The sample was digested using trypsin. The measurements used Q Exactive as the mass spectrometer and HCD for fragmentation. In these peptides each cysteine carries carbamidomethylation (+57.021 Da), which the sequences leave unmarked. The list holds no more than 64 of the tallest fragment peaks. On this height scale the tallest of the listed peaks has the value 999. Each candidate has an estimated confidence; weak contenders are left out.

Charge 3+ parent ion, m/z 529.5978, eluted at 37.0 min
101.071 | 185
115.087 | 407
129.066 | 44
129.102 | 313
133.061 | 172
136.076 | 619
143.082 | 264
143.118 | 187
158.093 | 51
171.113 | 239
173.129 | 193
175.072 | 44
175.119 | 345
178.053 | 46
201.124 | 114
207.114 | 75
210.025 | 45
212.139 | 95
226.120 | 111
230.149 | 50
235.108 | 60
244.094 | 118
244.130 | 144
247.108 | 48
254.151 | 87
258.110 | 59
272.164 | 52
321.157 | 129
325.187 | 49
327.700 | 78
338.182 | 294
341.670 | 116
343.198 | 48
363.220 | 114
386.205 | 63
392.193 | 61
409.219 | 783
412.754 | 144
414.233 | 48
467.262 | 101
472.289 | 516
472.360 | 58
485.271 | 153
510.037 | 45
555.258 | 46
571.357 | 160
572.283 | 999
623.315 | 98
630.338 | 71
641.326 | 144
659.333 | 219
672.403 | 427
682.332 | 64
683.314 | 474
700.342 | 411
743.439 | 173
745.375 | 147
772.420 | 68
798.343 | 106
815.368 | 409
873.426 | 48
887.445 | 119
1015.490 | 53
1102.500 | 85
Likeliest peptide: AADKVSSLDQYAYR
Estimated confidence: 99%
Modifications: none | Share of listed intensity explained: 65% | Cleavages seen: 11 of 13 | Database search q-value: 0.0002 | Precursor neutral mass: 1585.772 Da | Residues the ladder does not order: none
Identified fragments:
immonium Q 101.071
a2 115.087
immonium Y 136.076
b2 143.082
y1-NH3 158.093
int. SL-CO 173.129
int. SS 175.072
y1 175.119
int. SL 201.124
int. YA-CO 207.114
int. YA 235.108
int. DQ 244.094
int. DK 244.130
b3 258.110
y2-NH3 321.157
y2 338.182
int. DKV 343.198
b4 386.205
y3-NH3 392.193
y3 409.219
int. ADKV 414.233
b5-H2O 467.262
b5 485.271
y4-NH3 555.258
y4 572.283
b7-H2O 641.326
b7 659.333
y5-NH3 683.314
y5 700.342
b8 772.420
y6-NH3 798.343
y6 815.368
b9 887.445